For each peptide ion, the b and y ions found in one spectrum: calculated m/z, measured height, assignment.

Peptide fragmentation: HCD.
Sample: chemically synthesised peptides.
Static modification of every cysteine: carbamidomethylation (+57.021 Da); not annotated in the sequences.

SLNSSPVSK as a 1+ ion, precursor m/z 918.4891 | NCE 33
mz[147.113]=400 y1
mz[201.123]=600 b2
mz[234.145]=2400 y2
mz[315.166]=700 b3
mz[333.213]=500 y3
mz[402.198]=300 b4
mz[430.266]=9999 y4
mz[489.230]=500 b5
mz[517.298]=1999 y5
mz[604.330]=1300 y6
mz[685.352]=400 b7
mz[718.373]=1400 y7

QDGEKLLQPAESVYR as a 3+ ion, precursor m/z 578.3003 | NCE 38
mz[175.119]=1800 y1
mz[244.093]=300 b2
mz[301.114]=100 b3
mz[327.166]=300 y5 2+
mz[338.182]=900 y2
mz[392.714]=100 b7 2+
mz[411.211]=1100 y7 2+
mz[430.157]=500 b4
mz[437.251]=600 y3
mz[524.283]=3601 y4
mz[558.252]=200 b5
mz[653.325]=4599 y5
mz[671.336]=200 b6
mz[724.362]=3701 y6
mz[784.420]=500 b7
mz[821.415]=9999 y7
mz[949.474]=600 y8
mz[1062.558]=500 y9
mz[1175.642]=200 y10

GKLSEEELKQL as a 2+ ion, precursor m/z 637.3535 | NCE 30
mz[132.102]=600 y1
mz[186.124]=9999 b2
mz[260.160]=5200 y2
mz[299.208]=4199 b3
mz[386.240]=1200 b4
mz[388.255]=4399 y3
mz[501.340]=1500 y4
mz[507.777]=500 b9 2+
mz[515.282]=1500 b5
mz[571.806]=6899 b10 2+
mz[608.843]=500 y10 2+
mz[630.382]=900 y5
mz[644.325]=1200 b6
mz[759.425]=1100 y6
mz[773.368]=2500 b7
mz[886.452]=5297 b8
mz[888.467]=900 y7
mz[975.499]=4099 y8
mz[1014.547]=5497 b9
mz[1088.583]=3601 y9

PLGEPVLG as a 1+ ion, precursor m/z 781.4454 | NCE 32
mz[189.123]=900 y2
mz[211.144]=2800 b2
mz[268.166]=2800 b3
mz[288.192]=300 y3
mz[385.245]=6699 y4
mz[397.208]=9999 b4
mz[494.261]=1600 b5
mz[514.287]=100 y5
mz[593.329]=2600 b6
mz[684.393]=100 y7
mz[706.413]=1700 b7